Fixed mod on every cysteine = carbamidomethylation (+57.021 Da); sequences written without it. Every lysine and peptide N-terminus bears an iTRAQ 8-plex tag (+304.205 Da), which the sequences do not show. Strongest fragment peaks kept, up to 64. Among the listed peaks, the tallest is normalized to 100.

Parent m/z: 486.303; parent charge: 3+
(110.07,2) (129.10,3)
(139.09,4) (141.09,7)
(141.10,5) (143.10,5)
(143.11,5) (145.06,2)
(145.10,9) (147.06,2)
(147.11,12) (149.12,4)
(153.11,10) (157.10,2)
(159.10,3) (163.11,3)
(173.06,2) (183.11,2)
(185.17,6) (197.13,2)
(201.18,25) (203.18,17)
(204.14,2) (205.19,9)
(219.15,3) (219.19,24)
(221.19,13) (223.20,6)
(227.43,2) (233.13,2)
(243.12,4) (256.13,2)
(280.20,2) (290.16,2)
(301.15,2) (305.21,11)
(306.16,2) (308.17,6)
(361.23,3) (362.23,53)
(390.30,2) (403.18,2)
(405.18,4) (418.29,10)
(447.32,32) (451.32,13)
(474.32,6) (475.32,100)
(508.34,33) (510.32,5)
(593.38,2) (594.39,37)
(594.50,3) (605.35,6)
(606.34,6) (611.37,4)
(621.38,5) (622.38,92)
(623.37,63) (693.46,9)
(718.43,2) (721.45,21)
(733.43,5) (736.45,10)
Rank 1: GLFVIDGK
Confidence in the match: 0.99
Modifications: only the fixed ones | Share of listed intensity explained: 64% | Backbone bonds with an ion: 7 of 7
Assigned peaks: 451.32 (y1); 508.34 (y2); 623.37 (y3); 736.45 (y4); 362.23 (b1); 475.32 (b2); 622.38 (b3); 721.45 (b4); 605.35 (y3-H2O); 447.32 (a2); 594.39 (a3); 693.46 (a4); 145.06 (internal-DG-CO); 173.06 (internal-DG); 305.21 (tag ion)

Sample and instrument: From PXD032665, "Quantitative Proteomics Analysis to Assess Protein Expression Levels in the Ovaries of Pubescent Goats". The sample material stems from Capra hircus. The sample: strain: Anhui white goat; material: ovary; itraq mix: prepubertal and pubertal ovaries. Peptides were generated by digestion with trypsin. MS used: Q Exactive HF.